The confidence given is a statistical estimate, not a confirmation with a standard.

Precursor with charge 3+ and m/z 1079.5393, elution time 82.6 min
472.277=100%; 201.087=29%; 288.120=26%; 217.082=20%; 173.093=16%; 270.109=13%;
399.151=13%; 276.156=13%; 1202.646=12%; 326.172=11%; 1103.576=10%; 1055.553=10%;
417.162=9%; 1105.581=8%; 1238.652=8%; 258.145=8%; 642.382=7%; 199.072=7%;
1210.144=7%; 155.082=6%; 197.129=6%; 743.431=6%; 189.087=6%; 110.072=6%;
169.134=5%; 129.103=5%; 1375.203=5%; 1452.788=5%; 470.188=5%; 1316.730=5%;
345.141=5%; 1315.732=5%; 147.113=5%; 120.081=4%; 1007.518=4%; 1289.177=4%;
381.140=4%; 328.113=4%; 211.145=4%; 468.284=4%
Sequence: AESEAGDTGPLVTEADIQHIVSSWTGIPVEK, near certain
Elemental formula: C141H222N36O51
Calculated mass: 3235.5885 Da
Error: +2.3 ppm
Intensity explained: 93%
Cleavages seen: 17 of 30
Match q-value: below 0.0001
Stretches of unproven order: A1-E2, G6-D7, P10-V12, T13-Q18, S22-W24, G26-I27, P28-V29
Fragment matches: 110.072 immonium H; 129.103 y1-H2O; 147.113 y1; 155.082 GP internal; 169.134 PV-CO internal; 173.093 a2; 189.087 ES-CO internal; 197.129 PV internal; 199.072 ES-H2O internal; 201.087 b2; 211.145 PL internal; 217.082 ES internal; 258.145 y2-H2O; 270.109 b3-H2O; 276.156 y2; 288.120 b3; 326.172 PVE internal; 345.141 SEAG internal; 399.151 b4-H2O; 417.162 b4; 470.188 b5-H2O; 472.277 y4; 642.382 y6; 743.431 y7; 1055.553 y19^2; 1103.576 y10; 1202.646 y11; 1210.144 y22^2; 1238.652 y23^2; 1289.177 y24^2; 1315.732 y12; 1316.730 y12 13C; 1375.203 y26^2; 1452.788 y13

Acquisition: Protease: trypsin. Precursors were fragmented using HCD.